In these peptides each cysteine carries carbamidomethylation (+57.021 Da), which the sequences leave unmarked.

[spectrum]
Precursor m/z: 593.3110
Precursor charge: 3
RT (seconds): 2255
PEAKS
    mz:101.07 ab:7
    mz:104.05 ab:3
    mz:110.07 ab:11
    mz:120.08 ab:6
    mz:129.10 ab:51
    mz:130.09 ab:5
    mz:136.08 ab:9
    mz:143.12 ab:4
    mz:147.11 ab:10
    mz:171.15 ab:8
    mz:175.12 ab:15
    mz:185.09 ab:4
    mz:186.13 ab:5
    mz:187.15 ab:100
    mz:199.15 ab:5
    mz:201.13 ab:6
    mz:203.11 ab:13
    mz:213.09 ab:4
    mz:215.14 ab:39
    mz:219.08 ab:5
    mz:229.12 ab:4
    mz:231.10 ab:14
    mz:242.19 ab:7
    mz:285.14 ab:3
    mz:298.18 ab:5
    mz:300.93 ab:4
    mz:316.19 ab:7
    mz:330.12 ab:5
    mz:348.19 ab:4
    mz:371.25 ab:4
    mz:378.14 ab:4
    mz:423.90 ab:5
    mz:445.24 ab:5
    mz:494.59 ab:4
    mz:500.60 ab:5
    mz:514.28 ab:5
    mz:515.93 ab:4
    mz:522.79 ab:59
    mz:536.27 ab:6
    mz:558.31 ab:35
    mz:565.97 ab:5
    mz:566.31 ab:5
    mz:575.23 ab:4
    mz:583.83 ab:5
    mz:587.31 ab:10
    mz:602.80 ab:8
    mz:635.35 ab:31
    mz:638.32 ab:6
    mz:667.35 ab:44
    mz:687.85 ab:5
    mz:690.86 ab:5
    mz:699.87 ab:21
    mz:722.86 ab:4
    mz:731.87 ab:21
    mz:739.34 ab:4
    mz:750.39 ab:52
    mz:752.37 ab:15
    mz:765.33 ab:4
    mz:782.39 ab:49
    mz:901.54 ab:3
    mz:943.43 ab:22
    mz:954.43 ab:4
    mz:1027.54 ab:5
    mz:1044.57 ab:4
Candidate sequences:
* TLTEM(ox)AAPSGFERPVR (90%)
Error: +15.9 ppm | Matched intensity: 69% | Bond coverage: 7 of 15 | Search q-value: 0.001 | Observed mass: 1776.911 Da | Order not fixed by the main ion series: T1-L2, M5-A6, P8-R13, P14-V15
Ions assigned: 175.12 (y1), 371.25 (y3), 186.13 (y3++), 1044.57 (y9), 522.79 (y9++), 558.31 (y10++), 667.35 (y12++), 731.87 (y13++), 782.39 (y14++), 215.14 (b2), 316.19 (b3), 445.24 (b4), 1027.54 (y9-NH3), 514.28 (y9-NH3++), 635.35 (y12-CH4SO++), 699.87 (y13-CH4SO++), 722.86 (y13-H2O++), 750.39 (y14-CH4SO++), 298.18 (b3-H2O), 187.15 (a2), 587.31 (parent-H2O+++), 185.09 (PS internal), 203.11 (TE-CO internal), 213.09 (TE-H2O internal), 219.08 (M(ox)A internal), 231.10 (TE internal), 378.14 (TEM(ox) internal), 104.05 (imm(M)), 120.08 (imm(F))

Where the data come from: Conditions of this sample: material: bacterial cells; medium: meat simulation medium; time: exponential growth phase. Proteolytic enzyme: trypsin. Fragmentation: HCD; instrument: Q Exactive HF-X.